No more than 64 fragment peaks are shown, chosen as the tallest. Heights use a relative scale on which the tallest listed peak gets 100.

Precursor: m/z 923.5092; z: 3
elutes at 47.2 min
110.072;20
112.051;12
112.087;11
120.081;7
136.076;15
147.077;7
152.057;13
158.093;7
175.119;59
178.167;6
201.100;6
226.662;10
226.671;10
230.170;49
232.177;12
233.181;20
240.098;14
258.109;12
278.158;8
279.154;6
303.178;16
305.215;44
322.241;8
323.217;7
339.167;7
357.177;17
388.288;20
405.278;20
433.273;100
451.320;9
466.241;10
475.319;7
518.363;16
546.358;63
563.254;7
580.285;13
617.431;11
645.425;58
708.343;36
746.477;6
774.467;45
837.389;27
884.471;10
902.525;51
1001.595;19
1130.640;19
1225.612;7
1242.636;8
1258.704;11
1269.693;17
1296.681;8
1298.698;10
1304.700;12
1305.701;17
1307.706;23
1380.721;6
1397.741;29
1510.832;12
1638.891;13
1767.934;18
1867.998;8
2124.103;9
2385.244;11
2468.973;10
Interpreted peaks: b1 = 433.27, b2 = 546.36, y1 = 175.12, b3 = 645.43, b5 = 902.53, b4 = 774.47, whole tag = 305.22, y5 = 708.34, y8 = 1397.74, y6 = 837.39, a1 = 405.28, b6 = 1001.60, b7 = 1130.64, y11 = 1767.93, y7 = 1269.69, int VEQ = 357.18, a2 = 518.36, y2 = 303.18, immonium Y = 136.08, int EQ-H2O = 240.10, y4 = 580.29, y10 = 1638.89, y9 = 1510.83, int EQ = 258.11, a3 = 617.43, immonium R-NH3 = 112.09, b8 = 1258.70, y3 = 466.24, y11(2+) = 884.47, y14 = 2124.10, y4-NH3 = 563.25, int VEQ-H2O = 339.17, y1-NH3 = 158.09, a4 = 746.48, y8-NH3 = 1380.72
Top hit: (+304.21)-QLVEQVEQIQK(+304.21)EQNYQR (confidence 99%)
Chemical formula: C108[13C]14H200N30[15N]4O38
Theoretical neutral mass: 2767.5114 Da
Protein: Transmembrane emp24 domain-containing protein 9 (TMED9, Q9BVK6)
Organism: Homo sapiens
Neutral mass: 2767.506 Da
Order not shown by the fragments: none

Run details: The sample derives from Homo sapiens. Experimental condition: strain: LNCaP; material: nuclear lysate. For digestion, trypsin was used. For these measurements the instrument was Orbitrap Exploris 480 and fragmentation was done by HCD.